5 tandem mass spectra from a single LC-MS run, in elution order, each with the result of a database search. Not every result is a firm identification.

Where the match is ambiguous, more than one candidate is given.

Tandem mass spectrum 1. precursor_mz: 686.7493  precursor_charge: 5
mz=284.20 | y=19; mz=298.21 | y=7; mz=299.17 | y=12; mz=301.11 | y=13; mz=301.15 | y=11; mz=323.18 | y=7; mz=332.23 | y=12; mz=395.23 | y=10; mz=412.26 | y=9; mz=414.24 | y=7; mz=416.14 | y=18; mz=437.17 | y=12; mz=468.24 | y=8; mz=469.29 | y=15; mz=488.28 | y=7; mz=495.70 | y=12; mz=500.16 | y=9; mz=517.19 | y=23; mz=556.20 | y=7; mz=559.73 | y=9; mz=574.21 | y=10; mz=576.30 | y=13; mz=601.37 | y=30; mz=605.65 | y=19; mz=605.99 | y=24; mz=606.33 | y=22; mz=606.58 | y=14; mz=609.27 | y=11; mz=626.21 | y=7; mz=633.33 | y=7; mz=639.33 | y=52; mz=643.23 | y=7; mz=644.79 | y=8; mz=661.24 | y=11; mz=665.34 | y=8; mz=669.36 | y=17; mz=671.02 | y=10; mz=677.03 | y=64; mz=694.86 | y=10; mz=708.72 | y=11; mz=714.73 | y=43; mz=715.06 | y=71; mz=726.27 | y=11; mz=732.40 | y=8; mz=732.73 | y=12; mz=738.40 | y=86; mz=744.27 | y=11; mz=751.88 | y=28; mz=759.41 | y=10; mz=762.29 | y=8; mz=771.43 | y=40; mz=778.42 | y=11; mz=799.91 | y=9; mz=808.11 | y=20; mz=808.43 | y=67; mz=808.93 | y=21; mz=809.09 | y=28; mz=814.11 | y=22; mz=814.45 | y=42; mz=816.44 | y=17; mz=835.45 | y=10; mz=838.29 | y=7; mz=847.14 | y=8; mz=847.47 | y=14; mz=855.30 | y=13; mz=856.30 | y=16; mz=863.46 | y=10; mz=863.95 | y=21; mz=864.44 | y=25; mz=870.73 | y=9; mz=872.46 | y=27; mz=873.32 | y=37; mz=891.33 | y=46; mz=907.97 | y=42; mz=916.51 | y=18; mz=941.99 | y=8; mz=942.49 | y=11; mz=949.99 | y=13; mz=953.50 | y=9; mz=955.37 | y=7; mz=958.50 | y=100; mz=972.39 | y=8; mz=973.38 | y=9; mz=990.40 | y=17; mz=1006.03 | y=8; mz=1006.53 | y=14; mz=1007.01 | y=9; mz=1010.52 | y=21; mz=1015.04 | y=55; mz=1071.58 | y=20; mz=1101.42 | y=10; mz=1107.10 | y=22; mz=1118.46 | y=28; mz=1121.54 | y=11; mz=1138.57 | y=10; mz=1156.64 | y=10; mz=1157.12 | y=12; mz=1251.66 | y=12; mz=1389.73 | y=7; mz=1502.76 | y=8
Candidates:
#1 DANDTGSTEVQVALLTAQINHLQGHFAEHK(cam)K (0.55)
#2 DANDTGSTEVQVALLTAQINHLQGHFAEH(cam)KK (0.10)
#3 DANDTGSTEVQVALLTAQINHLQGHFAEHKK(cam) (0.05)
Same sequence; the site is what is uncertain.
Labelled peaks, taking the likeliest candidate:
958.50 → y16++
738.40 → y19+++
715.06 → y18+++ 13C
808.43 → y13++
677.03 → y17+++
1015.04 → y17++
639.33 → y16+++
891.33 → b9
714.73 → y18+++
907.97 → y15++
814.45 → y21+++ 13C
771.43 → y20+++
873.32 → b9-H2O
1118.46 → b11
751.88 → y12++
872.46 → y14++
605.99 → y15+++ 13C
517.19 → b5
1107.10 → y19++
814.11 → y21+++
1010.52 → y8
863.95 → y14-NH3++
1071.58 → y18++
605.65 → y15+++
284.20 → VAL internal
416.14 → b4
669.36 → y5
990.40 → b10
816.44 → y6
469.29 → y3
1006.53 → y17-NH3++
847.47 → y22+++ 13C
949.99 → y16-NH3++
301.11 → b3
332.23 → y2
1251.66 → y10
299.17 → QVA internal
661.24 → b7
301.15 → TAQ internal
1121.54 → y9-NH3
1156.64 → y20++
574.21 → b6
1138.57 → y9
1101.42 → b11-NH3
694.86 → y11++
973.38 → b10-NH3
500.16 → b5-NH3
953.50 → y7
799.91 → y13-NH3++
1502.76 → y12
1006.03 → y17-H2O++
762.29 → b8
468.24 → y7-H2O++
847.14 → y22+++
972.39 → b10-H2O
323.18 → HK(cam) internal
298.21 → ALL internal
414.24 → LTAQ internal
556.20 → b6-H2O
643.23 → b7-H2O

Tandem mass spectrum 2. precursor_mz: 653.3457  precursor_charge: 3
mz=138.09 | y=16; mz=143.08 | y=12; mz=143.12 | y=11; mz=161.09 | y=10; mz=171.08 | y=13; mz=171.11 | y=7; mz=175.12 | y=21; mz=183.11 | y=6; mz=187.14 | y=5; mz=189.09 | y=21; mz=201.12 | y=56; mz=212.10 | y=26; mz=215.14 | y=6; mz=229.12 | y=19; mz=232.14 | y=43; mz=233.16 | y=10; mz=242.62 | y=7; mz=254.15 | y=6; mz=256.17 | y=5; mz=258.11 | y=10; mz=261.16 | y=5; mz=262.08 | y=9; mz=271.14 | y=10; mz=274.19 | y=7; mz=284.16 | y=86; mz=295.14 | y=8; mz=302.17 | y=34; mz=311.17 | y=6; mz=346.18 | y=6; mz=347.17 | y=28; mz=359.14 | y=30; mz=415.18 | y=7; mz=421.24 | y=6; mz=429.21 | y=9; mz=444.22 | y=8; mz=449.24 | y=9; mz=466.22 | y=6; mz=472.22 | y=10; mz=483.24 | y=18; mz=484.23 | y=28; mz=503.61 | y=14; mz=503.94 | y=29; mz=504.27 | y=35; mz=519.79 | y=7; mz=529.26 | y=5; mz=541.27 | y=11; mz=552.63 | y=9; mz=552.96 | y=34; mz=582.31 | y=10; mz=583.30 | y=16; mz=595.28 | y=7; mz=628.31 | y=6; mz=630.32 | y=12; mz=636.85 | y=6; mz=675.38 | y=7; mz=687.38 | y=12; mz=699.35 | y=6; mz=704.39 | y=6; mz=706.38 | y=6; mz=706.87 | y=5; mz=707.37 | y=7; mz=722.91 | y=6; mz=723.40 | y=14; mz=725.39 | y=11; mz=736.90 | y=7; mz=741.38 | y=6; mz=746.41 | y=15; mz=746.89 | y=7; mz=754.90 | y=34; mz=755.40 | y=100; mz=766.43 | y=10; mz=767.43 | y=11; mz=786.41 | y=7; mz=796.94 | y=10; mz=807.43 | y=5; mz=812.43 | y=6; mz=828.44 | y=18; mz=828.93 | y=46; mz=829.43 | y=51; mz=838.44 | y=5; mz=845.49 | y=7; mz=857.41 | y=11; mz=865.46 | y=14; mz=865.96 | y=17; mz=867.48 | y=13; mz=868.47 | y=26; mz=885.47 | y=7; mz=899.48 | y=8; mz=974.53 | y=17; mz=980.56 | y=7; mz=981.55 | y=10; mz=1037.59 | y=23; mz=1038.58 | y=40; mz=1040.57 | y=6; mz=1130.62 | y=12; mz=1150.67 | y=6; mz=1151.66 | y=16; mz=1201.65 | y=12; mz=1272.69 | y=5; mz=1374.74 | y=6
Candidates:
#1 STIFPNM(ox)IGLTIAVHNGR at M+1 (0.85)
Labelled peaks:
755.40 → y14++ 13C
284.16 → b3-H2O
829.43 → y15++ 13C2
828.93 → y15++ 13C
232.14 → y2
302.17 → b3
552.96 → y15+++ 13C
754.90 → y14++
359.14 → PNM(ox) internal
1037.59 → y10
175.12 → y1
189.09 → b2
828.44 → y15++
483.24 → y4
723.40 → y14-CH4SO++ 13C
867.48 → y8
171.08 → b2-H2O
766.43 → y7
582.31 → y5
472.22 → PNM(ox)I internal
161.09 → a2
552.63 → y15+++
449.24 → b4
980.56 → y9
346.18 → y3
466.22 → y4-NH3
1150.67 → y11
421.24 → a4
706.38 → y13++
722.91 → y14-CH4SO++

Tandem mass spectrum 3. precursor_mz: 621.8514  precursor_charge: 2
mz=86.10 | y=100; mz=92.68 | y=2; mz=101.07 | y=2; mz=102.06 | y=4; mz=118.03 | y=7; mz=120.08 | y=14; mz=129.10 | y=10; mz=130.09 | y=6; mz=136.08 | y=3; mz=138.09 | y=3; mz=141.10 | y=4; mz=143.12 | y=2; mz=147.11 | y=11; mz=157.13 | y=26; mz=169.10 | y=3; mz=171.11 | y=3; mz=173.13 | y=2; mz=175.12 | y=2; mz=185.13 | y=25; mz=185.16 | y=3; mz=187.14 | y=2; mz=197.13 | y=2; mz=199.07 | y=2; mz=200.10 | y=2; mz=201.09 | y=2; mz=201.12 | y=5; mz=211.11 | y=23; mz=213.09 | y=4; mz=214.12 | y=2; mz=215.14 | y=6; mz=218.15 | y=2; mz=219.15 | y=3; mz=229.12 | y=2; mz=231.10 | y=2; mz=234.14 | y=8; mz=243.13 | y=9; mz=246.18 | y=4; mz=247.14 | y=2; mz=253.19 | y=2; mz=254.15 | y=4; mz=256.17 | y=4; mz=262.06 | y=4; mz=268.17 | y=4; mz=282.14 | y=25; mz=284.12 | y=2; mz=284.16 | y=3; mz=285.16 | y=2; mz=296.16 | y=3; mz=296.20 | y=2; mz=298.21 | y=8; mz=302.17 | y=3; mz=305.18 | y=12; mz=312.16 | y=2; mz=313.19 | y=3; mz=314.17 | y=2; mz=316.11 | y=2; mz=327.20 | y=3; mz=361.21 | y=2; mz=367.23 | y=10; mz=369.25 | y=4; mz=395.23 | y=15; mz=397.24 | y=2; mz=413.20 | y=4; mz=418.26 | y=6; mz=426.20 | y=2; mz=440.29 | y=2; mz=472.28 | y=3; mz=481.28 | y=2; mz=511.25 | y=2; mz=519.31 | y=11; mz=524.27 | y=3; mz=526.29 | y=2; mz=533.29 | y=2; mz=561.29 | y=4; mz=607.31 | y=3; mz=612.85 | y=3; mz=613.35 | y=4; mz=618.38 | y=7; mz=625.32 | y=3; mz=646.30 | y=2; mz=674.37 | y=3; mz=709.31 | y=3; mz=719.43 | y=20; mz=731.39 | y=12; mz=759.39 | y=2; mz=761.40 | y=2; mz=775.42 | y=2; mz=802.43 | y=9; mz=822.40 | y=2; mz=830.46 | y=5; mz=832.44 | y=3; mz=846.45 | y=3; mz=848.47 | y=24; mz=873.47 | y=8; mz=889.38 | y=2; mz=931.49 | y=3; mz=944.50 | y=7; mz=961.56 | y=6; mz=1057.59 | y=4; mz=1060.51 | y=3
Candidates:
#1 IN(-nh3)ALETVTIASK (0.75)
Labelled peaks:
86.10 → imm. L/I
157.13 → AL-CO internal
185.13 → AL internal
282.14 → b3
848.47 → y8
211.11 → b2
719.43 → y7
395.23 → b4
305.18 → y3
147.11 → y1
519.31 → y5
367.23 → a4
129.10 → y1-H2O
243.13 → LE internal
234.14 → y2
618.38 → y6
961.56 → y9
418.26 → y4
215.14 → TI internal
130.09 → y1-NH3
830.46 → y8-H2O
201.12 → TV internal
254.15 → a3
213.09 → ET-H2O internal
102.06 → imm. E
524.27 → b5
607.31 → b6-H2O
296.16 → ALE-H2O internal
472.28 → y9-H2O++
284.16 → TVT-H2O internal
612.85 → p-H2O++
302.17 → TVT internal
625.32 → b6
187.14 → TI-CO internal
314.17 → ALE internal
173.13 → TV-CO internal
197.13 → TI-H2O internal
481.28 → y9++
231.10 → ET internal

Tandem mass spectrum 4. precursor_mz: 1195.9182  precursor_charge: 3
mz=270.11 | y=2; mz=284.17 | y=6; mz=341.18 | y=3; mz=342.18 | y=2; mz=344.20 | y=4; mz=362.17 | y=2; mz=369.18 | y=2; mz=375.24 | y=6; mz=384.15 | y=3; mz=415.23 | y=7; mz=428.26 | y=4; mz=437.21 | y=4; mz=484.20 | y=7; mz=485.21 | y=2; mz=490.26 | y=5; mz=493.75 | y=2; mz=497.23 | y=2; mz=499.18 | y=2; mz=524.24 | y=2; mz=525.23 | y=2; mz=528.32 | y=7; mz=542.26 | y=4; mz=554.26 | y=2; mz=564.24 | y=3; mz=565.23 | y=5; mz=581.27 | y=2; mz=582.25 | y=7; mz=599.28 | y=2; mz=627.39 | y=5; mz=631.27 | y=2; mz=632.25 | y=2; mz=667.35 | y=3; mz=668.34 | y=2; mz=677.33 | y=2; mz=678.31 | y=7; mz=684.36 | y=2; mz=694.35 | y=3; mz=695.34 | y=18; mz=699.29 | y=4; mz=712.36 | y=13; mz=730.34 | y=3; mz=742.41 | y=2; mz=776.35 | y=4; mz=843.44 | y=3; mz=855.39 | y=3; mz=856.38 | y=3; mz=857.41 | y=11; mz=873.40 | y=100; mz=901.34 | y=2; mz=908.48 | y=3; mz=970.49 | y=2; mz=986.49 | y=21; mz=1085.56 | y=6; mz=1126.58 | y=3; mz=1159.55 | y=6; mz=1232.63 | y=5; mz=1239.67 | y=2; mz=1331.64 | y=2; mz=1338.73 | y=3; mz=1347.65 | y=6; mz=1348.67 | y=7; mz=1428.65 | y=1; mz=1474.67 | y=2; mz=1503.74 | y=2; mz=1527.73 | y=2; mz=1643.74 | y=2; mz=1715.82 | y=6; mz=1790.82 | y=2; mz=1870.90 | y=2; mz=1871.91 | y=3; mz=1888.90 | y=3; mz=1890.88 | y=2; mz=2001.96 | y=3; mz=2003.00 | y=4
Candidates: no reliable match

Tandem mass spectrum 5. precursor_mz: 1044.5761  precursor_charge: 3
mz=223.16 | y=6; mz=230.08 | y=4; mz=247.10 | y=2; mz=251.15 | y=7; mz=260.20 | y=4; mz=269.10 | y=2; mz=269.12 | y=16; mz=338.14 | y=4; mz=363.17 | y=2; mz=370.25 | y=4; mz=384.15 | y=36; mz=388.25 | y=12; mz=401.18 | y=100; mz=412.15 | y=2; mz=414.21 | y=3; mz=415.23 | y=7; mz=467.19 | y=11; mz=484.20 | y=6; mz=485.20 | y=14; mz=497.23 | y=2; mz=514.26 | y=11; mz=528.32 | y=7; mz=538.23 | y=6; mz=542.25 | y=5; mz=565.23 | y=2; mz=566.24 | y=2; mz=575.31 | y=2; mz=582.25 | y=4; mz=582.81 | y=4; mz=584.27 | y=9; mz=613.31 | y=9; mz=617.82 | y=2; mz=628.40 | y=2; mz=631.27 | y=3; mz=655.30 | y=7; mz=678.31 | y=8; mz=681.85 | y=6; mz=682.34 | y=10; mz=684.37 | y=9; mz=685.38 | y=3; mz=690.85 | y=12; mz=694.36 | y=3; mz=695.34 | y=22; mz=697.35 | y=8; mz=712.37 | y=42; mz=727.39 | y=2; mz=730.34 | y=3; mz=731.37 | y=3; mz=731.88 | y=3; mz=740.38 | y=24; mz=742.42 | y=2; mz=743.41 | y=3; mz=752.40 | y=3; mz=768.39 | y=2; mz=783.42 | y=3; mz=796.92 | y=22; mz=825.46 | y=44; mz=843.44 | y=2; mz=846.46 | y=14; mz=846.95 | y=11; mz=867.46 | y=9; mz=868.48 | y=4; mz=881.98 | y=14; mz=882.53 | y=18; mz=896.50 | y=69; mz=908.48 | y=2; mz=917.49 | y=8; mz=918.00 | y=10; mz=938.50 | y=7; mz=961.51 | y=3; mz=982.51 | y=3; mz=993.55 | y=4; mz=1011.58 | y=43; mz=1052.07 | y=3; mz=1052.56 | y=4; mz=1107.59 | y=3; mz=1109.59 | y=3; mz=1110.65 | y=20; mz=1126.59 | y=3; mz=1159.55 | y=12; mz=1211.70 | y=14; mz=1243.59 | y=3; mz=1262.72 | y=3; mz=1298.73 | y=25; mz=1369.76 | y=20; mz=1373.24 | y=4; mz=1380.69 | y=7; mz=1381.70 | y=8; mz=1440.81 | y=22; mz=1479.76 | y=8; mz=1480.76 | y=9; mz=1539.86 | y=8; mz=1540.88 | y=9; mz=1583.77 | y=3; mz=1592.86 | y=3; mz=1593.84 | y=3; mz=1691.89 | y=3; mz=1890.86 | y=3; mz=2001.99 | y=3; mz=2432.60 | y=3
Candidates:
#1 HIYAQVIAPNGSEVLVAASTVEKAIAE(-h2o)QLK (0.25)
Labelled peaks:
896.50 → b8
825.46 → b7
1011.58 → y9
712.37 → b6
1298.73 → y12
740.38 → b14++
1440.81 → y14
796.92 → b15++
1369.76 → y13
1110.65 → y10
882.53 → y8
269.12 → PNG internal
1211.70 → y11
881.98 → b17++
485.20 → PNGSE internal
846.46 → b16++
388.25 → y3
690.85 → b13++
682.34 → b13-NH3++
918.00 → b18++ 13C
1540.88 → y15 13C
613.31 → b5
584.27 → PNGSEV internal
1480.76 → b14 13C
1539.86 → y15
1381.70 → b13 13C
1479.76 → b14
917.49 → b18++
251.15 → b2
1380.69 → b13
223.16 → a2
681.85 → b13-H2O++
370.25 → y3-H2O
582.81 → b11++
1052.56 → b21-NH3++
993.55 → b9
260.20 → y2
685.38 → y13++
1107.59 → b10
694.36 → b6-H2O
731.88 → b14-NH3++
414.21 → b3
1052.07 → b21-H2O++
1109.59 → y22-H2O++
1592.86 → b15
731.37 → b14-H2O++
363.17 → YAQ internal
908.48 → b18-H2O++

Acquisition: Experimental condition: method: data-dependent acquisition. The proteins underwent trypsin digestion. The data were collected using HCD fragmentation.